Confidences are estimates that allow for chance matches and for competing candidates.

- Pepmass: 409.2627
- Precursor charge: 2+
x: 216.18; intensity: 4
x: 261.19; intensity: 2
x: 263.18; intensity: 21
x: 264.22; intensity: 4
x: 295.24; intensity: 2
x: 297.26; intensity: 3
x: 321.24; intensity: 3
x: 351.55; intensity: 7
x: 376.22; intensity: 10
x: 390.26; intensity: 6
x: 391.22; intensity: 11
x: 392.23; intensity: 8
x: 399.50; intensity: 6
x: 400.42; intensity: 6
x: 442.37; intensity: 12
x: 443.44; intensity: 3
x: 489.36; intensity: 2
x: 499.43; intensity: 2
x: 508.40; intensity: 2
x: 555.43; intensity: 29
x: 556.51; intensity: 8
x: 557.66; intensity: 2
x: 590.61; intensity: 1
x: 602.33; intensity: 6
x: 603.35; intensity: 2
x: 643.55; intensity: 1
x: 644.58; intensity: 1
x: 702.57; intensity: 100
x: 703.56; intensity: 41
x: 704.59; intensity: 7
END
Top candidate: SKLILFP, very strong
Chemical formula: C41H68N8O9 | Theoretical neutral mass: 816.5109 Da | Precursor error: -0.1 ppm | Cleavages seen: 5 of 6 | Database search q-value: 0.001 | Cleavage: one end was not made by the enzyme | Stretches of unproven order: S1-K2
Marked peaks:
  263.18 y2+ +FP
  376.22 y3+ +L
  489.36 y4+ +I
  602.33 y5+ +L
  216.18 b2+ +SK
  442.37 b4+ +LI
  555.43 b5+ +L
  702.57 b6+ +F
  443.44 b4+ 13C
  556.51 b5+ 13C
  603.35 y5+ 13C
  703.56 b6+ 13C

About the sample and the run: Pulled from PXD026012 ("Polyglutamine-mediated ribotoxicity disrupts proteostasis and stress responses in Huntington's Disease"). The study's record names Homo sapiens and Mus musculus. Experimental condition: method: CID, ion trap MS/MS peak list (MaxQuant). Proteins were proteolysed with trypsin. Low-resolution MS/MS; allow 0.5 m/z on fragment masses.